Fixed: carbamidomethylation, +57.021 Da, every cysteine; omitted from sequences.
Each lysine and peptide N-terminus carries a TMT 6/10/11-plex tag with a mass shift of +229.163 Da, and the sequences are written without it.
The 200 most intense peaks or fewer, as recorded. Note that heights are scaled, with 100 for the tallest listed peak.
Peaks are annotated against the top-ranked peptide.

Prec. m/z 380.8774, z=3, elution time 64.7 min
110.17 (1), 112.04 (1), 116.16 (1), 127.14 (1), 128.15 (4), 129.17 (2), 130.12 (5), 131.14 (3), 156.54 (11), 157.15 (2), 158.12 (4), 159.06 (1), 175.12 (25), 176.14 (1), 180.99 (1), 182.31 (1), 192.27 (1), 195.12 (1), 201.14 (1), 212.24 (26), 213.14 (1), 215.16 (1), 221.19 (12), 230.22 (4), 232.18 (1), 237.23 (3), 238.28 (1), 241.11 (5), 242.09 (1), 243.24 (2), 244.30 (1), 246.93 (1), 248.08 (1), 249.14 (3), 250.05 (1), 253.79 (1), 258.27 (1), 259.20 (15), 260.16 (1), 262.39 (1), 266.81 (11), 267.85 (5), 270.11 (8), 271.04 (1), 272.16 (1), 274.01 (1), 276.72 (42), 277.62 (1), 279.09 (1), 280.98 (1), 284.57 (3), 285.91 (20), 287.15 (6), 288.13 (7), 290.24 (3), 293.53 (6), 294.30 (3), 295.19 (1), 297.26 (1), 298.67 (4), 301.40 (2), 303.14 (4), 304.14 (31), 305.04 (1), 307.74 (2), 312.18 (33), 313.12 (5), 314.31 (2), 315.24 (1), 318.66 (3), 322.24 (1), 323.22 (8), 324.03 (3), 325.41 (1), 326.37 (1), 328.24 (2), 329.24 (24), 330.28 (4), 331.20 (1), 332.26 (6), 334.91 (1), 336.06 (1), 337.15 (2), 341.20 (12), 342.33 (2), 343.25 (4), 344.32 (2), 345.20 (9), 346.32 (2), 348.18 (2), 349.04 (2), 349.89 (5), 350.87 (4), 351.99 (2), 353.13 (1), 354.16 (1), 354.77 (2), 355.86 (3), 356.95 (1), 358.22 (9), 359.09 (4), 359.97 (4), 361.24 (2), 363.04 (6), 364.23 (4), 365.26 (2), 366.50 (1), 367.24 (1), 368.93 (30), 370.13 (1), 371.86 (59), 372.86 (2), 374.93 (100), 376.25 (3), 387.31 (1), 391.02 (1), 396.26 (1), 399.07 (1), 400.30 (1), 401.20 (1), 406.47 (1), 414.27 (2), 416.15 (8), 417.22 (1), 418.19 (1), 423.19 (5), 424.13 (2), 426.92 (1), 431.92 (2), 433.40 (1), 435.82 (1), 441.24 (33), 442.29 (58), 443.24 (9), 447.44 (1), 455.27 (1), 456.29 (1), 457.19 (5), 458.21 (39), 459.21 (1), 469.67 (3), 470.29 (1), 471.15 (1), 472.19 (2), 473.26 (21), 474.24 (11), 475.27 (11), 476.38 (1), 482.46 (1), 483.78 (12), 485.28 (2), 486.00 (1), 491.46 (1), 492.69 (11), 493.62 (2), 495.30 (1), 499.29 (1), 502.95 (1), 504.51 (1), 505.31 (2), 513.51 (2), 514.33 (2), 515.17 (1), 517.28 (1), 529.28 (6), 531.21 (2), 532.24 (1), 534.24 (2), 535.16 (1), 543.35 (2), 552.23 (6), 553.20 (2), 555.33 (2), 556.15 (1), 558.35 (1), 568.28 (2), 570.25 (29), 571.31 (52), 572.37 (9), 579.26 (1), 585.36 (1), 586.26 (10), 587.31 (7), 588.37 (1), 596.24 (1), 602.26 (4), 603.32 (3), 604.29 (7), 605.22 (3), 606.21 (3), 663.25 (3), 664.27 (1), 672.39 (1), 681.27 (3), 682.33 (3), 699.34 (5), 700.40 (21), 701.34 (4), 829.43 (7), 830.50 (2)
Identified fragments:
mz,ion
175.12,y1 +R
312.18,y2 +H
156.54,y2++
441.24,y3 +E
221.19,y3++
570.25,y4 +E
285.91,y4++
699.34,y5 +E
329.24,b1 +V
442.29,b2 +L
571.31,b3 +E
700.40,b4 +E
829.43,b5 +E
483.78,b6++ +H
158.12,y1-NH3
423.19,y3-H2O
341.20,y5-H2O++
374.93,prec-H2O+++
424.13,y3-H2O M+1
443.24,b2 M+1
572.37,b3 M+1
701.34,b4 M+1
830.50,b5 M+1
Leading candidate: VLEEEHR (0.99)
Modified residues: only the fixed ones
Bond coverage: 6 of 6
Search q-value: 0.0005
Observed mass: 1139.610 Da
Peptide ends: one end was not made by the enzyme
Order not shown by the fragments: none

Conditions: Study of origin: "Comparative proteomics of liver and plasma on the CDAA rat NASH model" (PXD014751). The sample was prepared from Rattus norvegicus. Cleavage enzyme: trypsin. MS2 spectra: CID, acquired on Orbitrap Fusion Lumos. Fragment tolerance: 0.5 m/z.